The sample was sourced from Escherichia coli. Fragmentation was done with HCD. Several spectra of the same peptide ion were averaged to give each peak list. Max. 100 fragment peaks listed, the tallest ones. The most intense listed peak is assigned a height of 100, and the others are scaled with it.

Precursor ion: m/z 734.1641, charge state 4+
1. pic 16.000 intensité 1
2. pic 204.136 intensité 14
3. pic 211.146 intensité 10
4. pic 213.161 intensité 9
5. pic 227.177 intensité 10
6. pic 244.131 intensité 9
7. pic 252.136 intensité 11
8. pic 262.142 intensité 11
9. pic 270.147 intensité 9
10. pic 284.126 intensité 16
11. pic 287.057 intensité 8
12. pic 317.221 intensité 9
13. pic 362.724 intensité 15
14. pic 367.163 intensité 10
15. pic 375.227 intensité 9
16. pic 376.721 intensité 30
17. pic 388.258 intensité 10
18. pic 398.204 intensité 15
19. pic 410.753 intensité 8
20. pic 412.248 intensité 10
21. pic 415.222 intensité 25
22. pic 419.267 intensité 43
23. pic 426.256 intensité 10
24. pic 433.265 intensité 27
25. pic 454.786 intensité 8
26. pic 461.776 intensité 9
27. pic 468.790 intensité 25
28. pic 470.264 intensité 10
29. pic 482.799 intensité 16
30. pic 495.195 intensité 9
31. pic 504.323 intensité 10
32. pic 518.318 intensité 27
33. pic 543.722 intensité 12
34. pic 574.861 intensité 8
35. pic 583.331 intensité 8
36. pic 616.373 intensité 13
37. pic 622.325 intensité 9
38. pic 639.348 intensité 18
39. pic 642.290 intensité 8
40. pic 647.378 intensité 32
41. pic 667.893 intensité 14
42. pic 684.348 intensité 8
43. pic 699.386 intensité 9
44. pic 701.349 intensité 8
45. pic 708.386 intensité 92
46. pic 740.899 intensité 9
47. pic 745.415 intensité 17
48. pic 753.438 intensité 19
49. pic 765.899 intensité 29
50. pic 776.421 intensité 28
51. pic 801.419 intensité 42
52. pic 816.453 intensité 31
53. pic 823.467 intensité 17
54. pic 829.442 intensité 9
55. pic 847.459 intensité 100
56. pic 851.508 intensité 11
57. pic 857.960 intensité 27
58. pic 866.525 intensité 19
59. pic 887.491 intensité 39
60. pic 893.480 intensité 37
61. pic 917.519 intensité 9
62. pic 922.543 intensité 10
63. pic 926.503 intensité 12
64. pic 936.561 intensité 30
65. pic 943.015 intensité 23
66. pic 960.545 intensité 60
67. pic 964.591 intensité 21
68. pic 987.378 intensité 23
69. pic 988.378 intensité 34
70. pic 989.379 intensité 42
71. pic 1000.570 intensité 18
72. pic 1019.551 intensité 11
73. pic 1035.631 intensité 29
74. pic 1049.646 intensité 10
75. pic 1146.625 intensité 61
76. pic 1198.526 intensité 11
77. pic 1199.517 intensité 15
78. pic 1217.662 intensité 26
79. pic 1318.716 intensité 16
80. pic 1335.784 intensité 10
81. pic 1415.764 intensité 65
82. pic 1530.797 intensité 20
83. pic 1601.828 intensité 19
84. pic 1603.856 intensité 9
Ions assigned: y8 847.46, y13²⁺ 708.39, y13 1415.76, y10 1146.63, y9 960.55, y15²⁺ 801.42, y17²⁺ 893.48, y6 647.38, b9 936.56, y14²⁺ 765.90, y7 776.42, y16²⁺ 857.96, y11 1217.66, y18²⁺ 943.02, y14 1530.80, y15 1601.83, int. PDGKLQ 639.35, b8 823.47, int. ADP 284.13, y12 1318.72, int. PDGK 398.20, y2 262.14, int. PTA-H2O 252.14, int. LP 211.15, b10 1049.65, int. LI 227.18, int. PTA 270.15, y2-H2O 244.13, y3 375.23, y13-H2O²⁺ 699.39, y8-H2O 829.44, int. IV 213.16, b11²⁺ 574.86
First choice: ALPDGKLQLIVAIADPTAWIAEGSKLDK, 99%
PTMs: none
Explained intensity: 52%
Backbone bonds with an ion: 17 of 27